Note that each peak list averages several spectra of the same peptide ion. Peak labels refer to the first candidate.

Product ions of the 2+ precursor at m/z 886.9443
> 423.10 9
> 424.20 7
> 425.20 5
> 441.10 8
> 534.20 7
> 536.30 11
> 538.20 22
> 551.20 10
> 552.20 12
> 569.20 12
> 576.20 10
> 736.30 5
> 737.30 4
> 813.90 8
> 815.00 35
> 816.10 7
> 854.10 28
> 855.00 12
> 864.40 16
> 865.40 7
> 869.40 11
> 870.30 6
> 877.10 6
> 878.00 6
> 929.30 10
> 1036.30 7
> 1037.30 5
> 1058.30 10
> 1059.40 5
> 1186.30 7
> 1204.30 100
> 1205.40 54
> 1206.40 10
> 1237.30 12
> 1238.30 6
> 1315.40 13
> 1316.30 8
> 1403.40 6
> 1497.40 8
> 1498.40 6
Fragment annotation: 536.30 y4 | 736.30 y6 +AE | 864.40 y7 +K | 1036.30 y9 +GD | 1204.30 y11 +PA | 815.00 y15^2 | 441.10 b5 | 569.20 b6 +Q | 1237.30 b13 | 1497.40 b15 +FI | 813.90 b16^2 +E | 423.10 b5-H2O | 551.20 b6-H2O | 552.20 b6-NH3 | 878.00 prec-H2O^2 | 865.40 y7 M+1 | 1205.40 y11 M+1 | 1238.30 b13 M+1 | 1498.40 b15 M+1
Suggested sequence: SGPQAQPAGDKAEFIEK, probability 99%
Modifications: none
Calculated monoisotopic mass: 1771.8741 Da
Intensity explained: 63%
From protein: 6-phosphogluconate dehydrogenase, decarboxylating (gnd, P00350)
Location: 304-320
Taxon: Escherichia coli
Residues whose order the peaks leave open: S1-G2, P3-A5, P7-A8, G9-D10, A12-E13, F14-I15

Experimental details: Biological source: Escherichia coli. The fragments were produced by CID. Fragment masses are of low resolution, good to about 0.5 m/z.